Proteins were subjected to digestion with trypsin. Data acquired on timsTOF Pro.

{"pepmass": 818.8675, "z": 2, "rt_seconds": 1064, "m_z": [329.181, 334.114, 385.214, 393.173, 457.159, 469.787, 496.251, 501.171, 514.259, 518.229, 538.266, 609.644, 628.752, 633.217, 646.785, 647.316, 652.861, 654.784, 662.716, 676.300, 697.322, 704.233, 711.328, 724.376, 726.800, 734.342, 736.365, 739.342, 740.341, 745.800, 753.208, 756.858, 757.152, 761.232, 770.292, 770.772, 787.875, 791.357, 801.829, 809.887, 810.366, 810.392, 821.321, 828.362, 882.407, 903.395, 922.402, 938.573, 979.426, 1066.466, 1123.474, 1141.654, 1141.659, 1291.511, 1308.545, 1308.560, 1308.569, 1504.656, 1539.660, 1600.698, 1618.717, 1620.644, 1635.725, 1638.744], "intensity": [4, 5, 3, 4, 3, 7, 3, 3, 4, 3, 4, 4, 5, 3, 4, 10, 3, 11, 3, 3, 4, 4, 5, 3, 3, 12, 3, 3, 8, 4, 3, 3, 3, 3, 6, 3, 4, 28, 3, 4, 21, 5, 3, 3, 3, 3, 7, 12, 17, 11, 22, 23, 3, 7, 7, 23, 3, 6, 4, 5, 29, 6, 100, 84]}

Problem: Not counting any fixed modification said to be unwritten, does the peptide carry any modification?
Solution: None.

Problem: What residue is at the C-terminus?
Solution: Arginine, i.e. R.

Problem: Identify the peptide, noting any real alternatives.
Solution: {"GTGLGQGSGMGSGTGQER": "firm, 99%"}

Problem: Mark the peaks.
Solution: 791.357 (y8), 1308.560 (y14), 1123.474 (y12), 810.366 (p-17^2), 979.426 (y10), 734.342 (y7), 1066.466 (y11), 654.784 (y14^2), 647.316 (y6), 922.402 (y9), 1291.511 (y14-17), 711.328 (y15^2), 329.181 (b4), 514.259 (b6), 697.322 (b9-18), 903.395 (b11), 496.251 (b6-18), 828.362 (b10-18)

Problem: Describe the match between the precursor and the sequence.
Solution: Calculated m/z: 818.8708; error: -4.1 ppm.

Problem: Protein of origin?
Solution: Fibroin heavy chain-like isoform X1 (LOC122146618, A0A9Q9YMY9, Cyprinus carpio), residues 1436 to 1453.